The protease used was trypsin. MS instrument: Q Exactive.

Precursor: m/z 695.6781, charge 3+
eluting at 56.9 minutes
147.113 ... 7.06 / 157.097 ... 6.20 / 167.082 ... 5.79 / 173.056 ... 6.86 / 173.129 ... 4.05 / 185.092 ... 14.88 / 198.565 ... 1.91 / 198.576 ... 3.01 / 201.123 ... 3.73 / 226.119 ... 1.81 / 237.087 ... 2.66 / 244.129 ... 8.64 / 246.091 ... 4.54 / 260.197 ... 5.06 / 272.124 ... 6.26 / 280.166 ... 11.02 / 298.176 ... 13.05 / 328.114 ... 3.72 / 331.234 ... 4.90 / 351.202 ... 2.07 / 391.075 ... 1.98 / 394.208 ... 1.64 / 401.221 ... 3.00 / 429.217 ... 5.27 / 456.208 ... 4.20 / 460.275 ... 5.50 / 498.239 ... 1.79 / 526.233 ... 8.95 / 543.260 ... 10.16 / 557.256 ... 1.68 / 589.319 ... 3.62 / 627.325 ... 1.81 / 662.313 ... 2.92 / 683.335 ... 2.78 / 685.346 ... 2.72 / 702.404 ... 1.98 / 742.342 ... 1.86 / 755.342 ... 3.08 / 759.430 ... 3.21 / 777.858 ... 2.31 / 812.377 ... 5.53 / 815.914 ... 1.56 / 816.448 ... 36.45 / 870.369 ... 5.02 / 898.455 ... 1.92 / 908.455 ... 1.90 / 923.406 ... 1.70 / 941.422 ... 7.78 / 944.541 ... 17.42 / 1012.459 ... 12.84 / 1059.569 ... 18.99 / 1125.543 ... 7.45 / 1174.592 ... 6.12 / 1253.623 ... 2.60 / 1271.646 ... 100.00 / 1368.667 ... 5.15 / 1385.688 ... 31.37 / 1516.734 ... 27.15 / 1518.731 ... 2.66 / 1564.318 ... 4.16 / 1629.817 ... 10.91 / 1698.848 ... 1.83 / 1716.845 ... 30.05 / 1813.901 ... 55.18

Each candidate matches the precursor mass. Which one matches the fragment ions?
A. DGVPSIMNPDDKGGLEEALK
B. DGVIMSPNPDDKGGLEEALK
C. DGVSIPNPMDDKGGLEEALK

Option: A; peptide: DGVPSIMNPDDKGGLEEALK. Count of matched b and y ions: 20 for A, 16 for B and 16 for C.

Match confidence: very strong
Ions assigned:
- y12+, 1271.646
- y17+, 1813.901
- y8+, 816.448
- y13+, 1385.688
- y16+, 1716.845
- y14+, 1516.734
- y10+, 1059.569
- y9+, 944.541
- int PS, 185.092
- int PSI, 298.176
- int PSI-H2O, 280.166
- y15+, 1629.817
- int PSIMN, 543.260
- a3+, 244.129
- y1+, 147.113
- b2+, 173.056
- b3+, 272.124
- int GV, 157.097
- y11+, 1174.592
- int PS-H2O, 167.082
- y4+, 460.275
- int PSIM, 429.217
- y13-NH3+, 1368.667
- y2+, 260.197
- y3+, 331.234
- int MN, 246.091
- b5+, 456.208
- int SI-CO, 173.129
- int SI, 201.123
- int PDD, 328.114
- y5+, 589.319
- y7+, 759.430
- y6+, 702.404
- y17-H2O++, 898.455
- y16-H2O+, 1698.848
- y12-H2O++, 627.325